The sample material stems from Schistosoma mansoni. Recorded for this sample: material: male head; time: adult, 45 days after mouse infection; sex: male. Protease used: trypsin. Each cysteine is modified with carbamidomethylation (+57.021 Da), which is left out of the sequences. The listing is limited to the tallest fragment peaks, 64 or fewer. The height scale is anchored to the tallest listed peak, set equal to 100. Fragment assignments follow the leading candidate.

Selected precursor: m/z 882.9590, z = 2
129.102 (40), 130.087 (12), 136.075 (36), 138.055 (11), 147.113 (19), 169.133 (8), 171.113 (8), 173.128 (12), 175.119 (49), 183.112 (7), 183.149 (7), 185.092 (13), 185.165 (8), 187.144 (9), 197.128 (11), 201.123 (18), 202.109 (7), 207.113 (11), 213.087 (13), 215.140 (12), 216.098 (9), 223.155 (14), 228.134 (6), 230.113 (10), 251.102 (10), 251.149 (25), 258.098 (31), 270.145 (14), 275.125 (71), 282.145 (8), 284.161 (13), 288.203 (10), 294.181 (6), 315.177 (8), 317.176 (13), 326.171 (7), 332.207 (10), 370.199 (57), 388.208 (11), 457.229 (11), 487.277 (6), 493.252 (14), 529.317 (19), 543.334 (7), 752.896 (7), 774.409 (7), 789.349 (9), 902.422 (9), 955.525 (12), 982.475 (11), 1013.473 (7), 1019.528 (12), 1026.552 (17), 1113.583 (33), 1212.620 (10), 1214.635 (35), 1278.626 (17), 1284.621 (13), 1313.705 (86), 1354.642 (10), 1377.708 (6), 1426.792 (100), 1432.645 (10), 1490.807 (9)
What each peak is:
| m/z | ion |
|---|---|
| 175.119 | y1 |
| 230.113 | int. SAA |
| 275.125 | b2 |
| 288.203 | y2 |
| 370.199 | b3-18 |
| 388.208 | b3 |
| 487.277 | b4 |
| 955.525 | y9-64 |
| 1026.552 | y10-64 |
| 1113.583 | y11-64 |
| 1214.635 | y12-64 |
| 1278.626 | y12 |
| 1313.705 | y13-64 |
| 1377.708 | y13 |
| 1426.792 | y14-64 |
Match: HHLVTSAAEAAEM[Oxidation]IIR
Probability correct: 90%
Intensity explained: 46%
Bond coverage: 5 of 15
Order not fixed by the main ion series: T5-I14